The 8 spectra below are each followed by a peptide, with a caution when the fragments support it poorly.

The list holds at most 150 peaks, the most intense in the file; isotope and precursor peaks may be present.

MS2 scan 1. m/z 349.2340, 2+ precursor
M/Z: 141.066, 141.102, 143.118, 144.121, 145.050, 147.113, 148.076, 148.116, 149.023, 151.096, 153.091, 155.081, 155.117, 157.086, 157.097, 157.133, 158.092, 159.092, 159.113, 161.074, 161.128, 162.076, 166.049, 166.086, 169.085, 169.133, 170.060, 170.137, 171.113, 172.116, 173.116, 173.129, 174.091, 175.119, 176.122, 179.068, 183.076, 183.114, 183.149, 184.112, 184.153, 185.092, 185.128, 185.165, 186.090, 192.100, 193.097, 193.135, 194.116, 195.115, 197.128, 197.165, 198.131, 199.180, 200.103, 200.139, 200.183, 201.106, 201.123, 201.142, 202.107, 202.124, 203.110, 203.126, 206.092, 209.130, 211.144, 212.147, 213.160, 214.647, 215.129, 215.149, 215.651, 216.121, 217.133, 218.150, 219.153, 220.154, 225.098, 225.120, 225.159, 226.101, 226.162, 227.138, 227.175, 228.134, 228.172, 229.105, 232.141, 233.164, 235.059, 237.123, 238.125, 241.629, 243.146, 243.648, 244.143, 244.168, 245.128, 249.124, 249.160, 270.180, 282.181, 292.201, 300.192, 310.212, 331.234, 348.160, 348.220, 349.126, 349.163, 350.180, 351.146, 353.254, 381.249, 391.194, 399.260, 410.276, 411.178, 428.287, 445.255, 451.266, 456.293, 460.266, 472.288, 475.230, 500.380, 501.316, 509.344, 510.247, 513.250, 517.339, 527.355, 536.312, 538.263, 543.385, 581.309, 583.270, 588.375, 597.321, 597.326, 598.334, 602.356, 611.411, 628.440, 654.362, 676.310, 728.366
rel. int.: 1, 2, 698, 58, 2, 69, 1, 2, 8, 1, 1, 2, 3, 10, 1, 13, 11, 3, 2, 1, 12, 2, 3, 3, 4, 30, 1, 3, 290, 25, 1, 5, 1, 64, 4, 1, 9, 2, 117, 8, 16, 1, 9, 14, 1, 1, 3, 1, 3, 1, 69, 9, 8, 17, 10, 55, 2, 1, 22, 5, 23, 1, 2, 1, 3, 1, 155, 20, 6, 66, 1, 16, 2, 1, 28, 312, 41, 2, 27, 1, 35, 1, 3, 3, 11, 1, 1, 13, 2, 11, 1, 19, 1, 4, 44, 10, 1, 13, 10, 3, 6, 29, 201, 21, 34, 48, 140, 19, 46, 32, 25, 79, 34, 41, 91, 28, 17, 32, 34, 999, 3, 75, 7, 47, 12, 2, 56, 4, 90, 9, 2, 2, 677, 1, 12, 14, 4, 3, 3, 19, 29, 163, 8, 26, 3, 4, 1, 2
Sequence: GIVPLAK
Probability: 75%
Also possible: other, probability 25%
Peak identities: 147.113 y1 +K | 218.150 y2 +A | 331.234 y3 +L | 428.287 y4 +P | 214.647 y4^2 | 527.355 y5 +V | 171.113 b2 +GI | 270.180 b3 +V | 200.139 y2-H2O | 201.123 y2-NH3 | 410.276 y4-H2O | 143.118 a2 | 157.133 internal LA-CO | 169.133 internal VP-CO | 183.149 internal PL-CO | 185.128 internal LA | 185.165 internal IV-CO | 197.128 internal VP | 211.144 internal PL | 213.160 internal IV | 282.181 internal PLA | 310.212 internal IVP | 381.249 internal VPLA | 144.121 a2 isotope | 148.116 y1 isotope | 170.137 internal VP-CO isotope | 172.116 b2 isotope | 184.153 internal PL-CO isotope | 198.131 internal VP isotope | 202.124 y2-NH3 isotope | 212.147 internal PL isotope | 215.149 y4^2 isotope | 215.651 y4^2 2nd isotope | 219.153 y2 isotope

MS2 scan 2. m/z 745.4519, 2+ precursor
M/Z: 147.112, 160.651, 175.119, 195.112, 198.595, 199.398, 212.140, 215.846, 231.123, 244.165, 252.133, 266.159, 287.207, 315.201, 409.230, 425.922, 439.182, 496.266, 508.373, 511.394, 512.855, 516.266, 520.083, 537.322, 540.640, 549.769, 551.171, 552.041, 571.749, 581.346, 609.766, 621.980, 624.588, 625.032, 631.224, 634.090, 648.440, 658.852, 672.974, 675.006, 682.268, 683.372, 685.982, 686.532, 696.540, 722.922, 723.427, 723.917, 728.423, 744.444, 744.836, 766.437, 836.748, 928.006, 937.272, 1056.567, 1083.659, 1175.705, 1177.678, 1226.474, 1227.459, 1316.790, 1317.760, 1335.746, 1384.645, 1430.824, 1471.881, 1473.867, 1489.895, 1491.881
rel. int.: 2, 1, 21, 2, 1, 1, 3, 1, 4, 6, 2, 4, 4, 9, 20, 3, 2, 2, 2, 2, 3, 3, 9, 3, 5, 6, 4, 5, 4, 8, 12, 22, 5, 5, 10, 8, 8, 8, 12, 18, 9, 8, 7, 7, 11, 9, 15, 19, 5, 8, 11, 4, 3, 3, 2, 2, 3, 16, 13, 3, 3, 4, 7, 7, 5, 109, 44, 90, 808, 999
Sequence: no peptide assigned

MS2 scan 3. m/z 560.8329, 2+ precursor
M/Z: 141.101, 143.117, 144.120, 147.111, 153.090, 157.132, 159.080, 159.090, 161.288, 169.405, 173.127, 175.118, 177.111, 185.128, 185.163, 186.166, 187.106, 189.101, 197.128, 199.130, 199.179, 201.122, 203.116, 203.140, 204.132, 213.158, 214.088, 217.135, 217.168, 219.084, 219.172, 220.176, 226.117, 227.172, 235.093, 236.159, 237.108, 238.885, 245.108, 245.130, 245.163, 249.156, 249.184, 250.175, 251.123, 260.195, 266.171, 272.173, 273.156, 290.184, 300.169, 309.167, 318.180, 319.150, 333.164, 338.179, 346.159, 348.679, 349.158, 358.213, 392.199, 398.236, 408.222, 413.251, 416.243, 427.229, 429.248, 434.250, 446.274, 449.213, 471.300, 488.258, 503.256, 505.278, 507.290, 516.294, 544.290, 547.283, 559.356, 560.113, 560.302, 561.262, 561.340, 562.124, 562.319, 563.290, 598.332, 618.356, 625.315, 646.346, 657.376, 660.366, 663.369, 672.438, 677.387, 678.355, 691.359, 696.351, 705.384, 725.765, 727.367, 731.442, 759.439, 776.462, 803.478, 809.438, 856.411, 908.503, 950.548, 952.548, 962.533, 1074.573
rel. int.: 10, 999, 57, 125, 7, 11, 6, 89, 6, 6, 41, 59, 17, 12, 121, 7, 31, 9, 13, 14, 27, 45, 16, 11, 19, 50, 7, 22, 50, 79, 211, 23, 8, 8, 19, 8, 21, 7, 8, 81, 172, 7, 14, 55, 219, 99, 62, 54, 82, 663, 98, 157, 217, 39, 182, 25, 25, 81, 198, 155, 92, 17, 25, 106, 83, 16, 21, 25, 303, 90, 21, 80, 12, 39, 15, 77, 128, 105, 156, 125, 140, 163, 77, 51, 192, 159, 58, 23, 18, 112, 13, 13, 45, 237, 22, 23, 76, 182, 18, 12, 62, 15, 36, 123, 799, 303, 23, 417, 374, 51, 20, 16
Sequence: no reliable match

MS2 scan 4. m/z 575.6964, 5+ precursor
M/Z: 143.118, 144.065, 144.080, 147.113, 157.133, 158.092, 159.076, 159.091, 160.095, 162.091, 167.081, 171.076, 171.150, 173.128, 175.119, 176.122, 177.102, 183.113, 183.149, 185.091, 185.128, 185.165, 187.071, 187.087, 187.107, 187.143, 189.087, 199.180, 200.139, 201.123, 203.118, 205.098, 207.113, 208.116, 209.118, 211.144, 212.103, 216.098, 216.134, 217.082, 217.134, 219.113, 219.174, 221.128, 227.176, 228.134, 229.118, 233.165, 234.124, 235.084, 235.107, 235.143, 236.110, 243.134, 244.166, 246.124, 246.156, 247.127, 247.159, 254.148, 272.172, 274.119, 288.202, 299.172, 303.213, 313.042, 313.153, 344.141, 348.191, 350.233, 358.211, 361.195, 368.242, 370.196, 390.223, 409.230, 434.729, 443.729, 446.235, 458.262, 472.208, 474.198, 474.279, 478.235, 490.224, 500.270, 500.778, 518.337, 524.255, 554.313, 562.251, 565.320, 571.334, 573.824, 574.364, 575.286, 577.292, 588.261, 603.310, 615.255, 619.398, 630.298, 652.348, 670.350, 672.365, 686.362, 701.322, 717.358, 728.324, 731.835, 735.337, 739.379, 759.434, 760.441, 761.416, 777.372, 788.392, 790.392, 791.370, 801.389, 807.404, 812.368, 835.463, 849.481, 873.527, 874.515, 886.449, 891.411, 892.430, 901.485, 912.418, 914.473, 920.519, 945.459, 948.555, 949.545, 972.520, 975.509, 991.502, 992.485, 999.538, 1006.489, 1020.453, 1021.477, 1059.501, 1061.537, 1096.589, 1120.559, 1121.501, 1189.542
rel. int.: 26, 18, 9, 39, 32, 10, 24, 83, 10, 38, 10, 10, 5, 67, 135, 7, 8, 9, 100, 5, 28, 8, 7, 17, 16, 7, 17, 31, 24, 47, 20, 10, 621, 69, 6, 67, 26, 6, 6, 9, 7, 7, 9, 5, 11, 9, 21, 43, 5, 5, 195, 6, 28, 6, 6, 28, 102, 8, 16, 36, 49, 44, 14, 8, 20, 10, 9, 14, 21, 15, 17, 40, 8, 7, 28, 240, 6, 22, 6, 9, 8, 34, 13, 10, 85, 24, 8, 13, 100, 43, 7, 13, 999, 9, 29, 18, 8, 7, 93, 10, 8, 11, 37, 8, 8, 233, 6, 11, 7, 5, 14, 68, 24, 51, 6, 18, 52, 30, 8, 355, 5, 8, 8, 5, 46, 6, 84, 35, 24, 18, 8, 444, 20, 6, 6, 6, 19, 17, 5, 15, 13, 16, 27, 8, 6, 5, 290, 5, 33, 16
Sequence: ASISTENFRPNFDVSIPLFSKDHPR
Probability: 90%
Precursor mass error: -0.1 ppm
Matched intensity: 19%
Cleavages seen: 11 of 24
Peak identities: 175.119 y1 +R | 272.172 y2 +P | 409.230 y3 +H | 524.255 y4 +D | 652.348 y5 +K | 739.379 y6 +S | 370.196 y6^2 | 886.449 y7 +F | 443.729 y7^2 | 999.538 y8 +L | 500.270 y8^2 | 1096.589 y9 +P | 159.076 b2 +AS | 1006.489 b9 | 158.092 y1-NH3 | 361.195 y6-H2O^2 | 434.729 y7-H2O^2 | 254.148 b3-H2O | 731.835 b13-NH3^2 | 244.166 a3 | 176.122 y1 isotope

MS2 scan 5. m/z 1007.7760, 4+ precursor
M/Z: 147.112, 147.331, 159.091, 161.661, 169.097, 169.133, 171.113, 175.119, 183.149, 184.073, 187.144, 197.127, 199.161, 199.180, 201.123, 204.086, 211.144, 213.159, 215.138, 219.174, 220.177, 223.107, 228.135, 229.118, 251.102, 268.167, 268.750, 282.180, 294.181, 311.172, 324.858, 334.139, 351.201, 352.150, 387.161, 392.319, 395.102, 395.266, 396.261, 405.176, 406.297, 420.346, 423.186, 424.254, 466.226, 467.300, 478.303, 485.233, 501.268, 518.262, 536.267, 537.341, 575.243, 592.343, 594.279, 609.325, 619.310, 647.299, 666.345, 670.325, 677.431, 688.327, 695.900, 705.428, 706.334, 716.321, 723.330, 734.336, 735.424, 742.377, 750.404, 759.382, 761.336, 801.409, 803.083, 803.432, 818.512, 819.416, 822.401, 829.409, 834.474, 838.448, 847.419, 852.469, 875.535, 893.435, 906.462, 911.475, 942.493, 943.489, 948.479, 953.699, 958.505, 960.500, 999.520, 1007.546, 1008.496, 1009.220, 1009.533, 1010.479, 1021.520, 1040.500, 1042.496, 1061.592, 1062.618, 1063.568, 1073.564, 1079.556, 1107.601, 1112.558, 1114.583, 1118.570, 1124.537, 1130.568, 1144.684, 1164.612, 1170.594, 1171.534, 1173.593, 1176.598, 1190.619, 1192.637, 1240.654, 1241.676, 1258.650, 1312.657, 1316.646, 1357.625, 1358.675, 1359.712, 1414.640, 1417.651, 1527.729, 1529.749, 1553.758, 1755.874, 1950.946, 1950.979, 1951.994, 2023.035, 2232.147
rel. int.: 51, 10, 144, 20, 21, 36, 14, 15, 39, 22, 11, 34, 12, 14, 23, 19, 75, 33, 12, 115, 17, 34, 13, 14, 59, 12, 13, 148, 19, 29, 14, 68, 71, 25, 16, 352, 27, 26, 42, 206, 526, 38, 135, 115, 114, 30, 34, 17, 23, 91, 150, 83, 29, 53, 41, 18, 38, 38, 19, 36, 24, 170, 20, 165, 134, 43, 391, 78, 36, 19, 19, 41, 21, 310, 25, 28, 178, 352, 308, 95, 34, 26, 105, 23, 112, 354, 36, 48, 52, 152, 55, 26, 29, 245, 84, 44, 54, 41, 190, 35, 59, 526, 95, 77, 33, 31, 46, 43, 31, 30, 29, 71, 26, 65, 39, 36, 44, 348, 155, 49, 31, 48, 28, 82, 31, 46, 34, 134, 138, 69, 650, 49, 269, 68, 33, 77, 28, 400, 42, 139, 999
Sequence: SYTAISTIPETVGYSLLPLAPVGGIIGWMFAVEQDGFK
Probability: 90%
Precursor mass error: +1.4 ppm
Matched intensity: 53%
Cleavages seen: 19 of 37
Peak identities: 147.112 y1 +K | 294.181 y2 +F | 351.201 y3 +G | 466.226 y4 +D | 594.279 y5 +Q | 723.330 y6 +E | 822.401 y7 +V | 893.435 y8 +A | 1040.500 y9 +F | 1171.534 y10 +M | 1357.625 y11 +W | 1414.640 y12 +G | 1527.729 y13 +I | 1950.979 y18 | 2232.147 y21 +PLA | 251.102 b2 +SY | 352.150 b3 +T | 423.186 b4 +A | 536.267 b5 +I | 1164.612 y22-NH3^2 | 334.139 b3-H2O | 405.176 b4-H2O | 518.262 b5-H2O | 706.334 b7-H2O | 819.416 b8-H2O | 223.107 a2 | 169.097 internal AP | 169.133 internal PV-CO | 171.113 internal GI | 183.149 internal IP-CO | 187.144 internal TI-CO | 197.127 internal PV | 201.123 internal IS | 211.144 internal IP | 215.138 internal TI | 228.135 internal GGI | 229.118 internal VE | 268.167 internal APV | 282.180 internal PLA | 311.172 internal PVGG | 395.266 internal LPLA | 424.254 internal PVGGI | 478.303 internal PLAPV | 537.341 internal PVGGII | 647.299 internal PETVGY | 159.091 Imm-W | 1951.994 y18 isotope

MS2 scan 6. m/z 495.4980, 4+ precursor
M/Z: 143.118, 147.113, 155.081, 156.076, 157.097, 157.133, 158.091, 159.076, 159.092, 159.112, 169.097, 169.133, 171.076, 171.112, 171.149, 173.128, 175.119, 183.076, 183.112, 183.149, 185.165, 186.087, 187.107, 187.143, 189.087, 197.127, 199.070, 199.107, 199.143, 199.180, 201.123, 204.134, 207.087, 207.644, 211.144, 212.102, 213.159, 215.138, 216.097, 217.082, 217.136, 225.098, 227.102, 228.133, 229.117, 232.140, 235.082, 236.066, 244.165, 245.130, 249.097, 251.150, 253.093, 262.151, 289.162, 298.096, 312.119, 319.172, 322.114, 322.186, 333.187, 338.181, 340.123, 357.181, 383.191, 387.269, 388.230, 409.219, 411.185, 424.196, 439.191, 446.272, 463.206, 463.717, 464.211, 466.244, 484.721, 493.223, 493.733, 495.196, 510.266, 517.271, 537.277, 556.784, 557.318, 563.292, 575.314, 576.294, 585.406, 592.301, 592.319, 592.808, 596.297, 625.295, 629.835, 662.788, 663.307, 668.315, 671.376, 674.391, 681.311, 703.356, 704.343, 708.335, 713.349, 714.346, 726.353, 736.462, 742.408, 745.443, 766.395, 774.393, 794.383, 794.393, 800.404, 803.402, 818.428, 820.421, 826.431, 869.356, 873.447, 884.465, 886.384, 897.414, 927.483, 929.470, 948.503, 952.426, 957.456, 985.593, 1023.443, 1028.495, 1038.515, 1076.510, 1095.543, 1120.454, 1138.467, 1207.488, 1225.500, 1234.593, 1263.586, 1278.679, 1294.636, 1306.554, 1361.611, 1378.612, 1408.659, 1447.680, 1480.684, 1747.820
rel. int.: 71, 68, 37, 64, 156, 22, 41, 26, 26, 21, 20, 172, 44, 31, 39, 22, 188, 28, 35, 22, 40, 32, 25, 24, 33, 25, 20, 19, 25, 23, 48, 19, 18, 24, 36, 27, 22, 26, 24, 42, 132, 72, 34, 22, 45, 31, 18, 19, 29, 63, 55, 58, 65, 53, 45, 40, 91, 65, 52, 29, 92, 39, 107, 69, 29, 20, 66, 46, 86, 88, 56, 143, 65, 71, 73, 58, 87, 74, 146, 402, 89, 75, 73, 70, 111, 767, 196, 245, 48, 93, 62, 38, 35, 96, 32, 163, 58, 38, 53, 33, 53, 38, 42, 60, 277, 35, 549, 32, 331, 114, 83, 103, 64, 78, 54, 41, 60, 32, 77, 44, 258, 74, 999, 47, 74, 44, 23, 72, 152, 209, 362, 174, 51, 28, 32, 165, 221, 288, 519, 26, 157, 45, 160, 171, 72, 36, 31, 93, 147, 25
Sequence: GTQHIMQAGQTLHLQC(cam)R
Probability: 90%
Precursor mass error: +0.2 ppm
Matched intensity: 13%
Cleavages seen: 12 of 16
Peak identities: 175.119 y1 +R | 463.206 y3 +QC(cam) | 576.294 y4 +L | 713.349 y5 +H | 357.181 y5^2 | 826.431 y6 +L | 927.483 y7 +T | 556.784 y9^2 +GQ | 592.301 y10^2 +A | 159.076 b2 +GT | 424.196 b4 +QH | 537.277 b5 +I | 668.315 b6 +M | 158.091 y1-NH3 | 1038.515 y8-NH3 | 1095.543 y9-NH3 | 1294.636 y11-NH3 | 625.295 b12-NH3^2 | 592.808 y10^2 isotope

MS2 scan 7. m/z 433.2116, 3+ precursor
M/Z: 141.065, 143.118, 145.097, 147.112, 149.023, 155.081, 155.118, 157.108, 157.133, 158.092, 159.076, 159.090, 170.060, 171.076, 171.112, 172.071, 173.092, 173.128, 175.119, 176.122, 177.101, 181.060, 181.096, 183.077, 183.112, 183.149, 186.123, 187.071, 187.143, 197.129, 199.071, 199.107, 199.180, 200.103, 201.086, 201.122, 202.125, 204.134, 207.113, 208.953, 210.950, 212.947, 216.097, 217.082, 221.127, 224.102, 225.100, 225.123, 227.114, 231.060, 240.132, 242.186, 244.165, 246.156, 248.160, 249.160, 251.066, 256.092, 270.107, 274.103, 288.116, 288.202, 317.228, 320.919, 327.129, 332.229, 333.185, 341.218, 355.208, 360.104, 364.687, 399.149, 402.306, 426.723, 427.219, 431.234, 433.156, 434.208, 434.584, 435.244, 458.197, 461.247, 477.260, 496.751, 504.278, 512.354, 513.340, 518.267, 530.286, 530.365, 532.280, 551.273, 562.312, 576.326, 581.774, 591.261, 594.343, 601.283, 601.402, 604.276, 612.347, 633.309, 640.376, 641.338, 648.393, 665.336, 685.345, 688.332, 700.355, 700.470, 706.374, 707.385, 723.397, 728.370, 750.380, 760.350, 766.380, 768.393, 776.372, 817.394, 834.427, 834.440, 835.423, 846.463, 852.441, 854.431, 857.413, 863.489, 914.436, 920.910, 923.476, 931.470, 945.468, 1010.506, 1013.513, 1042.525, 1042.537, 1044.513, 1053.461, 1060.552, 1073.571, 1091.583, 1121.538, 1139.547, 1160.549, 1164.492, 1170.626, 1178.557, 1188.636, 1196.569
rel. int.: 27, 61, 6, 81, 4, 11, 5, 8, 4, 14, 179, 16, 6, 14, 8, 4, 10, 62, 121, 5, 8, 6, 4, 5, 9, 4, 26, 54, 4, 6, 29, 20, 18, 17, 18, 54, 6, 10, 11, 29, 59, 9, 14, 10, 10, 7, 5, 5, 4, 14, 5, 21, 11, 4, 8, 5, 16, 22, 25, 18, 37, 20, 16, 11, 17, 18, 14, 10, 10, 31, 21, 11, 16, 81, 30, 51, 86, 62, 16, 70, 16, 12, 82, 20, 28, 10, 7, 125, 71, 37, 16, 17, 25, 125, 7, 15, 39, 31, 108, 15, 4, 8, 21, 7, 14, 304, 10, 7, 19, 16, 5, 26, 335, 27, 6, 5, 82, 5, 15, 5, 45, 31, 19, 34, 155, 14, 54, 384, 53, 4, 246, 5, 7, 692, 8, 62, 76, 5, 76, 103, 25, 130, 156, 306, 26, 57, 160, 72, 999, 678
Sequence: TGELYTWGWGK
Probability: 55%
Also possible: other, probability 45%
Peak identities: 147.112 y1 +K | 204.134 y2 +G | 633.309 y5 +WGW | 1010.506 y8 +LYT | 1139.547 y9 +E | 1196.569 y10 +G | 159.076 b2 +TG | 288.116 b3 +E | 186.123 y2-H2O | 496.751 y8-H2O^2 | 1121.538 y9-H2O | 1178.557 y10-H2O | 141.065 b2-H2O | 270.107 b3-H2O | 159.090 Imm-W

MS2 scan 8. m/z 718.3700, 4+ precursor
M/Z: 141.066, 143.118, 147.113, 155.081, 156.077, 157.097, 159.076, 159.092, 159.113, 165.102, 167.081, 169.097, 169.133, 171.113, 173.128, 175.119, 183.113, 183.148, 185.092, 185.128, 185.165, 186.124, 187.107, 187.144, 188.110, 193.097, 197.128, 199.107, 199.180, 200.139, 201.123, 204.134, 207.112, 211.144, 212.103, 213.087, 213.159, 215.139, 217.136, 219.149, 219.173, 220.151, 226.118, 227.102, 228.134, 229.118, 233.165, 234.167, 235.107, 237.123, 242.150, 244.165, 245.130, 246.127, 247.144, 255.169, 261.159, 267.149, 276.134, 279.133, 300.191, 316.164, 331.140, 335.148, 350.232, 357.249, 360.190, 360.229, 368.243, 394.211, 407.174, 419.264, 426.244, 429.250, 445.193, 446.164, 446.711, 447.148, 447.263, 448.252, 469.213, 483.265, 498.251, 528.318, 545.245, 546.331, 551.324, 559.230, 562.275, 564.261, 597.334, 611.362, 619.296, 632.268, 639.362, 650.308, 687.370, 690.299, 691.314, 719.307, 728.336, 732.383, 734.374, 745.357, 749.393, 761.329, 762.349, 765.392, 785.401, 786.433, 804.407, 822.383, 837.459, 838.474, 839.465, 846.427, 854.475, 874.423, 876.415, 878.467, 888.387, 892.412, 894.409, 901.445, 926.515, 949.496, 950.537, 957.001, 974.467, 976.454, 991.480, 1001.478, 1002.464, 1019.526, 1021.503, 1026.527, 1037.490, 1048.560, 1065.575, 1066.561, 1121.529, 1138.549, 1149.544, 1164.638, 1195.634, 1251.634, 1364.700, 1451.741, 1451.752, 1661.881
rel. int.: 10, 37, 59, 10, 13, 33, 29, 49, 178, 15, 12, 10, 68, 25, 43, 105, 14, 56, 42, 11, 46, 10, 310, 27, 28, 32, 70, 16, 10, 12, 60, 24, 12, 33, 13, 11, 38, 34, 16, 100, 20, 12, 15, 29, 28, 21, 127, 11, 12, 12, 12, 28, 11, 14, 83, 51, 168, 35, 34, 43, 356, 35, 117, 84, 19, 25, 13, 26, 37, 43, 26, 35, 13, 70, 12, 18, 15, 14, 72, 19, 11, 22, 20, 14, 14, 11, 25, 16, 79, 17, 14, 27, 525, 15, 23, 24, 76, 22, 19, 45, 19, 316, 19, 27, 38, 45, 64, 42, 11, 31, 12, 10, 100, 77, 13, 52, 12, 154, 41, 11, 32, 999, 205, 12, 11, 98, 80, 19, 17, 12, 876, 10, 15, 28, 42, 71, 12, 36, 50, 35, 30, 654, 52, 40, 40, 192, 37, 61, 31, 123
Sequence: QGYDVSIPVYSPLSAEVDLPEKGPGPR
Probability: 90%
Precursor mass error: +0.4 ppm
Matched intensity: 9%
Cleavages seen: 12 of 26
Peak identities: 175.119 y1 +R | 165.102 y3^2 +GP | 426.244 y4 +P | 483.265 y5 +G | 611.362 y6 +K | 837.459 y8 +PE | 950.537 y9 +L | 1065.575 y10 +D | 1164.638 y11 +V | 1364.700 y13 +AE | 1451.752 y14 +S | 1661.881 y16 +PL | 1195.634 y23-NH3^2 | 331.140 b3-H2O | 446.164 b4-H2O | 447.148 b4-NH3 | 632.268 b6-H2O | 745.357 b7-H2O

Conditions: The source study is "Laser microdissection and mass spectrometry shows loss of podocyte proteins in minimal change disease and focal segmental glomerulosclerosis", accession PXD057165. The biological material was derived from Homo sapiens. FFPE kidney sections on PEN slides, deparaffinized; glomeruli laser-microdissected; proteins extracted by heating at 98°C in Tris/zwittergent, reduced with TCEP, alkylated with iodoacetamide, digested with trypsin/LysC; label-free LC-MS/MS on Q Exactive. Experimental condition: material: kidney glomeruli (laser-microdissected, FFPE biopsy); clinical group: membranous nephropathy. Proteins were cut into peptides with trypsin. These spectra were measured on Q Exactive.